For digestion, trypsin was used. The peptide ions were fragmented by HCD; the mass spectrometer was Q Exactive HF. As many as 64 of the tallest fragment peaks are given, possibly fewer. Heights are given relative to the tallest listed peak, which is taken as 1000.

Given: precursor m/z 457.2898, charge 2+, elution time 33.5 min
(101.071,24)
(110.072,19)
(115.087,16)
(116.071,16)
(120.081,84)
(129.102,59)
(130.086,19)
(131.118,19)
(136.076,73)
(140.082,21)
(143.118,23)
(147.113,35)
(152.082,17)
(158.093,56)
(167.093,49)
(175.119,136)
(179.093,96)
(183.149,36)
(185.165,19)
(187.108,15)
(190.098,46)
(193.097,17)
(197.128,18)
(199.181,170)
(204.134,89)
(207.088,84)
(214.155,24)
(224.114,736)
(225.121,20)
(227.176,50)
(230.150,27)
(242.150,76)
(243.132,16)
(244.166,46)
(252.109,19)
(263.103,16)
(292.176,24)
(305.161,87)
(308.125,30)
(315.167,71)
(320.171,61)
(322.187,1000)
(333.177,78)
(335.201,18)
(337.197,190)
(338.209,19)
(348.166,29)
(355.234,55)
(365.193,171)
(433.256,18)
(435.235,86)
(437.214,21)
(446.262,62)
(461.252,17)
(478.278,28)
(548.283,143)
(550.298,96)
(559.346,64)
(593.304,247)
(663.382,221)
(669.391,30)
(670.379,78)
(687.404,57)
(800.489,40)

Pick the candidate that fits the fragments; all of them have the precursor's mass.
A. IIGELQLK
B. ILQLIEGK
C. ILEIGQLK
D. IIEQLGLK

ILQLIEGK, option B. Matched b and y ions: 4 for A, 9 for B, 4 for C and 4 for D.

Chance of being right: 99%
Peak annotations: 199.18 is a2, 204.13 is y2, 333.18 is y3, 670.38 is y6-NH3, 315.17 is y3-H2O, 559.35 is y5, 446.26 is y4, 129.10 is y1-H2O, 687.40 is y6, 355.23 is b3, 227.18 is b2, 800.49 is y7, 147.11 is y1, 669.39 is y6-H2O, 101.07 is Imm-Q, 130.09 is y1-NH3, 338.21 is b3-NH3, 335.20 is y6-H2O++, 187.11 is y2-NH3